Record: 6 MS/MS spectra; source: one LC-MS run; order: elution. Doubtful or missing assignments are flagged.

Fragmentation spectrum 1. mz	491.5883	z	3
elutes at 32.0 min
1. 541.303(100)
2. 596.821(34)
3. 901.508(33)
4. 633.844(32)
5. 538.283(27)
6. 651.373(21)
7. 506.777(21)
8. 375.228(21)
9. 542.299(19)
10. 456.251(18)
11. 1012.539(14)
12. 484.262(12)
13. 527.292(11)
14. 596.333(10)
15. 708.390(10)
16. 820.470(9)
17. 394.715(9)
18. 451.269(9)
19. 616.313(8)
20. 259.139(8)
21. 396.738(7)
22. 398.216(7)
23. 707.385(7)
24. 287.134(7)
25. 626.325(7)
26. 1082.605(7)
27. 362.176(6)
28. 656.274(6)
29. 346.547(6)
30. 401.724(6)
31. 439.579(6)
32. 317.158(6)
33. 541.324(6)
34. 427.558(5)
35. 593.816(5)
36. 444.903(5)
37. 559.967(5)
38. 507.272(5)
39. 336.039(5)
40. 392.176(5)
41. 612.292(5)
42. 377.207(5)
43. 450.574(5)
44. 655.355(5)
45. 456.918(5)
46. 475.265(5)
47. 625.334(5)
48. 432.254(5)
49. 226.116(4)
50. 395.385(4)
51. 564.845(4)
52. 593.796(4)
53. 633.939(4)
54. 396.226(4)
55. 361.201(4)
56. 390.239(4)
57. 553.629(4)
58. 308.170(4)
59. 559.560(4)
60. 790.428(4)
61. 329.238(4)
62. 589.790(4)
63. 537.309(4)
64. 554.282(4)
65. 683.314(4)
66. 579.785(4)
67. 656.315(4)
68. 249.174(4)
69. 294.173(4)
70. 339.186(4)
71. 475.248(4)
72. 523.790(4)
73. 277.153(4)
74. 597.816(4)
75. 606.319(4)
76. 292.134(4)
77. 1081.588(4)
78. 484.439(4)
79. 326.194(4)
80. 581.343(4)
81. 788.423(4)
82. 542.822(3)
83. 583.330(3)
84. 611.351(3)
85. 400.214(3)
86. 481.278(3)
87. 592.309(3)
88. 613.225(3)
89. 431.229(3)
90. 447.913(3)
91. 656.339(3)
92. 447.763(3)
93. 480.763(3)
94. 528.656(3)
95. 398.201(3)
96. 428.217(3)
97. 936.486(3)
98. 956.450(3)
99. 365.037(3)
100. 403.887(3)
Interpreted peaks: 259.139: a3, 287.134: b3, 326.194: y5 2+, 375.228: y3, 394.715: y6 2+, 451.269: y7 2+, 538.283: y4, 593.816: y9 2+, 606.319: b10 2+, 651.373: y5, 788.423: y6, 901.508: y7
First choice: TGQPM(cam)IHIYLDK
Confidence in the match: 0.75
Next best: none

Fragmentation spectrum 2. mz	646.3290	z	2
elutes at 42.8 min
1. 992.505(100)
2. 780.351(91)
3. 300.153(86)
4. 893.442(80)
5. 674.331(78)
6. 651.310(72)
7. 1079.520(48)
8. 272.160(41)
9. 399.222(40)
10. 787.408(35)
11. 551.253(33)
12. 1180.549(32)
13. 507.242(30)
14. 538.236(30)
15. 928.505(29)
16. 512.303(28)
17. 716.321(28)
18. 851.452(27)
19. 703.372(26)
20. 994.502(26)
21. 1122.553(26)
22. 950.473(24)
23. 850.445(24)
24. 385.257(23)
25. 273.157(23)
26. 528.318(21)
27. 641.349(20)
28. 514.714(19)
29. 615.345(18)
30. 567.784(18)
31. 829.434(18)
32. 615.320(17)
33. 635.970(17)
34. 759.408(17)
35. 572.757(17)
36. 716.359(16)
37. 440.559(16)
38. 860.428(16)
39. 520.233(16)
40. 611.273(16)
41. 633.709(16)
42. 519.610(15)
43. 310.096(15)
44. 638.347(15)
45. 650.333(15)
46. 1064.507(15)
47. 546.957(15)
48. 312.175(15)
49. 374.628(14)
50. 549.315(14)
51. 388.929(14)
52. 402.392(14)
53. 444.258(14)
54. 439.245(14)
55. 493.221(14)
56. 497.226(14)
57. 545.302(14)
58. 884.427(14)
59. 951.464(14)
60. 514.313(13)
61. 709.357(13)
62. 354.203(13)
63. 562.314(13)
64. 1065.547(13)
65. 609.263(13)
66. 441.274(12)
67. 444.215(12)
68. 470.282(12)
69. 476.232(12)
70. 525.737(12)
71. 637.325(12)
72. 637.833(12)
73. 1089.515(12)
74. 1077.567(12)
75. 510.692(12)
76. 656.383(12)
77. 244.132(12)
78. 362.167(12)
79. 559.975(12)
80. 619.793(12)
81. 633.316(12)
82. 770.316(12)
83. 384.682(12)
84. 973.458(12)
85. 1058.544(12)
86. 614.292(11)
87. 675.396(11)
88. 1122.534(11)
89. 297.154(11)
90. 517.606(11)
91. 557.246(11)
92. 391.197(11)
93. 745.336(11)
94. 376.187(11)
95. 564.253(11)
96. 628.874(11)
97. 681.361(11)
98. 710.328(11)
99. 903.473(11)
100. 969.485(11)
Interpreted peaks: 272.160: a2, 300.153: b2, 391.197: y3, 399.222: b3, 512.303: b4, 538.236: y4, 637.325: p-H2O 2+, 641.349: b5, 651.310: y5, 716.359: y6-CH4SO, 780.351: y6, 829.434: y7-CH4SO, 893.442: y7, 928.505: y8-CH4SO, 992.505: y8
First choice: (cam)-IEVIEIM(ox)TDR
Confidence in the match: 0.70
Next best: none

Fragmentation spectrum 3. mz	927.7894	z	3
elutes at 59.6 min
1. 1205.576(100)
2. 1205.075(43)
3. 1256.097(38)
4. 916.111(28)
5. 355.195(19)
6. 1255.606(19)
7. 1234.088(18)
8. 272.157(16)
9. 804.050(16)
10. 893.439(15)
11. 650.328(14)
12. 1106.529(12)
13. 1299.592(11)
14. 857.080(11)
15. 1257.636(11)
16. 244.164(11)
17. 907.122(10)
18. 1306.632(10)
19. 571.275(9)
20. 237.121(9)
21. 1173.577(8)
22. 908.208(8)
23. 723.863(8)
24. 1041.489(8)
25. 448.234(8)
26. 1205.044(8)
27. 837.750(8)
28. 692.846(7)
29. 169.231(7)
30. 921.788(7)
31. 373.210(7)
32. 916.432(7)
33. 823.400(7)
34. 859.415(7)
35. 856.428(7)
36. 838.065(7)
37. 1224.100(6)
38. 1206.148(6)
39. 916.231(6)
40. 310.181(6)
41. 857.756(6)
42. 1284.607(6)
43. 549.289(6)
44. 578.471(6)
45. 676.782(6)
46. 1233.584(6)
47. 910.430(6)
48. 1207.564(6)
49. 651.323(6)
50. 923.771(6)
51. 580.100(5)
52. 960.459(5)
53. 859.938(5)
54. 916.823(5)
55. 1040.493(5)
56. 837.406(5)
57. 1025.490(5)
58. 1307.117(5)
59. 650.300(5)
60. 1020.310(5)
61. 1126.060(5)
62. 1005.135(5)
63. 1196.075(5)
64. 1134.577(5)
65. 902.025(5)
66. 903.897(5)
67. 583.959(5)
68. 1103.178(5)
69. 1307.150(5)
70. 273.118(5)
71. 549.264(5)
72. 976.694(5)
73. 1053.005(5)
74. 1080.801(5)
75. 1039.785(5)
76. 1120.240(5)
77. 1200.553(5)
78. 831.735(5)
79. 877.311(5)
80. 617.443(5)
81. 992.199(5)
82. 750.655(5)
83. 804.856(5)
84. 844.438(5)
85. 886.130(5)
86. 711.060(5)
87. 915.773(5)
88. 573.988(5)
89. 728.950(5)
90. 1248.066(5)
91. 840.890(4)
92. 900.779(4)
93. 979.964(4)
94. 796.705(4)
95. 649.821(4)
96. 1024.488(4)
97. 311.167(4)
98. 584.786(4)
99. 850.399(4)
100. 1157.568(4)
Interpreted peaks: 244.164: a2, 272.157: b2, 355.195: b3-H2O, 373.210: b3, 448.234: y3, 549.289: y4, 571.275: y10 2+, 650.300: y12 2+, 650.328: y5, 837.406: y23 3+, 893.439: y8, 921.788: p-H2O 3+, 979.964: b18-NH3 2+, 1024.488: y19 2+, 1040.493: y9, 1196.075: y22-H2O 2+, 1205.075: y22 2+, 1205.576: y22 2+ 13C, 1255.606: y23 2+, 1256.097: y23 2+ 13C, 1299.592: y12
First choice: (cam)-LTTPTYGDLNHLVSATM(ox)SGVTTC(cam)LR
Confidence in the match: 0.40
Next best: none

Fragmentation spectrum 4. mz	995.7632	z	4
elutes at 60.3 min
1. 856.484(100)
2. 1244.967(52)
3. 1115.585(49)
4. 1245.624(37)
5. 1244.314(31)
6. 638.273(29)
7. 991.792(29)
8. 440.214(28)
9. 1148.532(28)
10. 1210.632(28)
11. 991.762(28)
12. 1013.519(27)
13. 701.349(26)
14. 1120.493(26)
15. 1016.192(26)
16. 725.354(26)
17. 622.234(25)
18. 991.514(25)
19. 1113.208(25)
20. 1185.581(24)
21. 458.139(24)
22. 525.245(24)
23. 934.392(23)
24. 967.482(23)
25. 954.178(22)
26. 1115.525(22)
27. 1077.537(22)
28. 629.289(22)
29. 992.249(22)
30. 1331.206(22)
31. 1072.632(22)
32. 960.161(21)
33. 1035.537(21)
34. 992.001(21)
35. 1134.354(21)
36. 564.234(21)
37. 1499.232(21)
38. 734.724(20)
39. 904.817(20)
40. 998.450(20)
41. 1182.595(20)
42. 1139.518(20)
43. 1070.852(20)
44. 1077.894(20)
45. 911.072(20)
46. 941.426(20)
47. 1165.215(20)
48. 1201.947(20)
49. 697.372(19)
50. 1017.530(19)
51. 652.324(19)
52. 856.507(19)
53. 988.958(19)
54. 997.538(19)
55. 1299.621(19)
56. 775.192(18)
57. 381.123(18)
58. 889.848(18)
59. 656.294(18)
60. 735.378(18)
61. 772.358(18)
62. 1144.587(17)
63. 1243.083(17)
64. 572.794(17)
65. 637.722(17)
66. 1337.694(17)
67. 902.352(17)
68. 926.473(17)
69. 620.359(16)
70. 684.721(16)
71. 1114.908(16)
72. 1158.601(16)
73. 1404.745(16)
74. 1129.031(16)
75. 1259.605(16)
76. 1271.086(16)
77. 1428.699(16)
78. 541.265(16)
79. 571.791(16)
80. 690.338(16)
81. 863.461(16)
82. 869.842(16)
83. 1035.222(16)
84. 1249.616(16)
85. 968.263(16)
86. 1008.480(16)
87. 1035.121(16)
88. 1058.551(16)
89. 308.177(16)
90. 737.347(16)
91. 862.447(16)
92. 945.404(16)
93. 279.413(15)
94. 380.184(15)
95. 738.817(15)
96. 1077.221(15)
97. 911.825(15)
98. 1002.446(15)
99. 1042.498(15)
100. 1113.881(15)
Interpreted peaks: no assignments
First choice: unknown

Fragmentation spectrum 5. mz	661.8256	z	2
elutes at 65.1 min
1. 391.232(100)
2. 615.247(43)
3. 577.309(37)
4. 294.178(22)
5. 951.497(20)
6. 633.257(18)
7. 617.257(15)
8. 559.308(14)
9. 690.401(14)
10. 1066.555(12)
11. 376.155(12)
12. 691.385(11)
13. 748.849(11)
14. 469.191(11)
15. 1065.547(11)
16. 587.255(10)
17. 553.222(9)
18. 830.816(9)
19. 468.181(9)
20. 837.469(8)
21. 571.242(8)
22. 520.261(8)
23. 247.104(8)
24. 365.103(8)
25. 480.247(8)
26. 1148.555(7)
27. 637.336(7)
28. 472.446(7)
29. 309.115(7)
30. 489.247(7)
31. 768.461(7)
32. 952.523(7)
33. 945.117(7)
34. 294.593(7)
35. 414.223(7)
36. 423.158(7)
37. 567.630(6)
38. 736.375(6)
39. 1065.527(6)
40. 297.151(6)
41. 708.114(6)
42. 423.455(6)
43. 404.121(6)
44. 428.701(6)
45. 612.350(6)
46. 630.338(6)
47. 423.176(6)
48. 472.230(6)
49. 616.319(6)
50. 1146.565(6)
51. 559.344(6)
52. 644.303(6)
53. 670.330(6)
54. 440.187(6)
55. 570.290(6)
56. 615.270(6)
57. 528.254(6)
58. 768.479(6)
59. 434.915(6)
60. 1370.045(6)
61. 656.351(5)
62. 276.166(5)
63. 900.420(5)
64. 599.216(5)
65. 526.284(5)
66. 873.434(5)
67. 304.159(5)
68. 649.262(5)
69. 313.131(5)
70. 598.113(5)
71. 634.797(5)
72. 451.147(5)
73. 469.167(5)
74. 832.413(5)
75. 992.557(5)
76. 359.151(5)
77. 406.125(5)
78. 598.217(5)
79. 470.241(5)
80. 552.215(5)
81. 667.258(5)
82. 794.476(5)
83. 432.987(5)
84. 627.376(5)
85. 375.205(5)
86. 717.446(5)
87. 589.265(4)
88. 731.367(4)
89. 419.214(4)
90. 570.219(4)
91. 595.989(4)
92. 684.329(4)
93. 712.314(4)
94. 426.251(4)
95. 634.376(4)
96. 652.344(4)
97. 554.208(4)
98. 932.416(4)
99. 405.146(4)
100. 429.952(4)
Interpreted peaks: 276.166: y2-H2O, 294.178: y2, 391.232: y3, 468.181: b4-H2O, 469.167: b4-NH3, 577.309: y4, 615.247: b5-H2O, 633.257: b5, 690.401: y5, 837.469: y6, 932.416: b7, 951.497: y7, 1065.547: y8, 1066.555: y8 13C
First choice: (cam)-EANNFLWPFK
Confidence in the match: 0.70
Next best: none

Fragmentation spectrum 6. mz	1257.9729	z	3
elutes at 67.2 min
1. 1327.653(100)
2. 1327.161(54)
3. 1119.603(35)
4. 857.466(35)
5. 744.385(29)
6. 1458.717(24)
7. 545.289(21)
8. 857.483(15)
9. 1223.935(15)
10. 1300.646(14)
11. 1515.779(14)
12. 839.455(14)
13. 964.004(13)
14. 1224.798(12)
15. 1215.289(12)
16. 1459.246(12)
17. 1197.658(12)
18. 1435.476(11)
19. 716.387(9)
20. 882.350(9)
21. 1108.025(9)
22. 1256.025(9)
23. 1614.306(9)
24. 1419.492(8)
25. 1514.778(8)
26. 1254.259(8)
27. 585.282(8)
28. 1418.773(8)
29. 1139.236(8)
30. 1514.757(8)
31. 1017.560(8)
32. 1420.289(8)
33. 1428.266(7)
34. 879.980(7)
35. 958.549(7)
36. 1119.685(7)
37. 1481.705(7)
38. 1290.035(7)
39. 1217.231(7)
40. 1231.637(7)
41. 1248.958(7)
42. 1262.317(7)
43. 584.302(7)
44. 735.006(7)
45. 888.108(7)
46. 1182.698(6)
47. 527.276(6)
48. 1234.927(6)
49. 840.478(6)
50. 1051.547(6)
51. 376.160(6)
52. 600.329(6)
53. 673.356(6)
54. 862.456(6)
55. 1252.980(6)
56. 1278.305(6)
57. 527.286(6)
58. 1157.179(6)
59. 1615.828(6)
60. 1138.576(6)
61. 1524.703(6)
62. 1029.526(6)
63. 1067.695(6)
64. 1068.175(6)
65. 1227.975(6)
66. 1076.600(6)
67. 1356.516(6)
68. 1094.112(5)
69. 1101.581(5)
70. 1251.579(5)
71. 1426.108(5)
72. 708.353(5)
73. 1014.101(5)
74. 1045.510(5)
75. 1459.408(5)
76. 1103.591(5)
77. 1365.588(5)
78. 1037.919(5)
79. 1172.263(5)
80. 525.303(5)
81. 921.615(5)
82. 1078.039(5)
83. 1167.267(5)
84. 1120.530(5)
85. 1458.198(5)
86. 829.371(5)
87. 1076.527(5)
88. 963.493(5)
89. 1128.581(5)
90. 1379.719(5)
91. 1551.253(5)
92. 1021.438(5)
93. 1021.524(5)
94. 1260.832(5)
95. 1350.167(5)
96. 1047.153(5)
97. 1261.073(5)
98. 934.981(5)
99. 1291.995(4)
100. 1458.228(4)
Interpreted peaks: 527.286: b6-H2O, 545.289: b6, 673.356: b7, 716.387: a8, 744.385: b8, 839.455: b9-H2O, 857.466: b9, 862.456: y8, 963.493: y18 2+, 1101.581: b11-H2O, 1119.603: b11, 1172.263: y33 3+, 1327.161: y25 2+, 1327.653: y25 2+ 13C, 1458.228: y27 2+, 1514.757: y28 2+, 1614.306: y30 2+
First choice: GSITSVQAIYVPADDLTDPAPATTFAH(cam)LDATTVLSR
Confidence in the match: 0.15
Next best: GSITSVQAIYVPAD(cam)DLTDPAPATTFAHLDATTVLSR (confidence 0.10); GSITSVQAIYVPADD(cam)LTDPAPATTFAHLDATTVLSR (confidence 0.10); GSITSVQAIYVPADDLTD(cam)PAPATTFAHLDATTVLSR (confidence 0.10)
Positional isomers that this scan does not fully resolve.

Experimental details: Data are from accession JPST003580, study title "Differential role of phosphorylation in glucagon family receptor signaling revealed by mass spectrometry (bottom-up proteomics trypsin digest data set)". The specimen is from Homo sapiens. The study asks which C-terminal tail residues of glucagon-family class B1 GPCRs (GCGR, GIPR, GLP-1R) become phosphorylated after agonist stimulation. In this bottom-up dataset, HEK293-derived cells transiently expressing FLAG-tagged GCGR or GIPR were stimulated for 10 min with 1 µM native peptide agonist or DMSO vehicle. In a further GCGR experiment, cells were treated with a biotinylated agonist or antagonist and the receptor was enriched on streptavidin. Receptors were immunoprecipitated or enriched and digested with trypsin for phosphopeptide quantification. Sample details: strain: FreeStyle 293-F; material: cells; treatment: vehicle (DMSO); time: 10 min. The proteins were cleaved with trypsin.